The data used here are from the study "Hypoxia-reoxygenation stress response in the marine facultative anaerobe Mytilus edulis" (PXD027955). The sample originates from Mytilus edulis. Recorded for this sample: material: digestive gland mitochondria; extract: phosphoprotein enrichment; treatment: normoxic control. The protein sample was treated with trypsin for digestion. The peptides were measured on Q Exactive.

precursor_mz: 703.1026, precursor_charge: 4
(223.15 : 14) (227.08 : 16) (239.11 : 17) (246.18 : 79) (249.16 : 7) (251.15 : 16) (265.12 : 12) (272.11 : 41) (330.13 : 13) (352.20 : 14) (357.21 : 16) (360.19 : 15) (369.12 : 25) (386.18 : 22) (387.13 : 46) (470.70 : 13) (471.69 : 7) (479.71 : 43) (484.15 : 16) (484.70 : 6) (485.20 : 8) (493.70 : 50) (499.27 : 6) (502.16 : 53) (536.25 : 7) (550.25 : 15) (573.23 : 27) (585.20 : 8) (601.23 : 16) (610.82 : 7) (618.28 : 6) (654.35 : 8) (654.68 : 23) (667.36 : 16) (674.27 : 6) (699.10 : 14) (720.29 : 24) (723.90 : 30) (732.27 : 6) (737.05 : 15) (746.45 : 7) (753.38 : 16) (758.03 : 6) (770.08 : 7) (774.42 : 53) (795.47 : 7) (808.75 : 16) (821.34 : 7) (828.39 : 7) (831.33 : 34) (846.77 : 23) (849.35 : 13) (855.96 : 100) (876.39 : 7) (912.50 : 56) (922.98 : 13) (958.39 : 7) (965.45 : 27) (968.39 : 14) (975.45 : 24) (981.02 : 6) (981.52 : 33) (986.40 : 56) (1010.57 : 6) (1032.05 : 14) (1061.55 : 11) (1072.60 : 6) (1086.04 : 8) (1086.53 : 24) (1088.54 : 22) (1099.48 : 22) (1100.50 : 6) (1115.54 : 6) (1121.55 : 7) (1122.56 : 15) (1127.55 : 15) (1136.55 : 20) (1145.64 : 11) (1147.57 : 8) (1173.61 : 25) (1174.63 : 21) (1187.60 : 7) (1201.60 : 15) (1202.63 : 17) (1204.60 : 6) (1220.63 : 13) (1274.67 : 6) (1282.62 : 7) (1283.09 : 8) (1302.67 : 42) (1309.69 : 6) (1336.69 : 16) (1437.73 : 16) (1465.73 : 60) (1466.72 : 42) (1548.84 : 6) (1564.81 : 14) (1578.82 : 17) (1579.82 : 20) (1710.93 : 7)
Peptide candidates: {"C(pyrocam)KDDVFTHLYTLIVRPDNTYEVK": "leaning"}
Precursor neutral mass: 2808.381 Da
Peaks accounted for:
ion	m/z
int. HL-CO	223.15
int. TH	239.11
y2	246.18
int. HL	251.15
int. YT	265.12
b2	272.11
int. DDV	330.13
int. THL	352.20
y3-H2O	357.21
b3-H2O	369.12
int. FTH	386.18
b3	387.13
b4-H2O	484.15
b8-H2O++	484.70
b8-NH3++	485.20
b8++	493.70
int. FTHL	499.27
b4	502.16
b9++	550.25
a5	573.23
b5	601.23
y10++	610.82
y16+++	654.35
y11++	667.36
y12++	723.90
y18+++	737.05
y6	753.38
b19+++	758.03
y19+++	770.08
y13++	774.42
b7-H2O	831.33
y21+++	846.77
b7	849.35
y14++	855.96
y15++	912.50
b15++	922.98
y8	965.45
b8-H2O	968.39
y16++	981.02
b8	986.40
b18++	1086.04
b9	1099.48
y9	1121.55
b19-H2O++	1127.55
b19++	1136.55
y10-H2O	1202.63
y10	1220.63
b21++	1282.62
y14	1710.93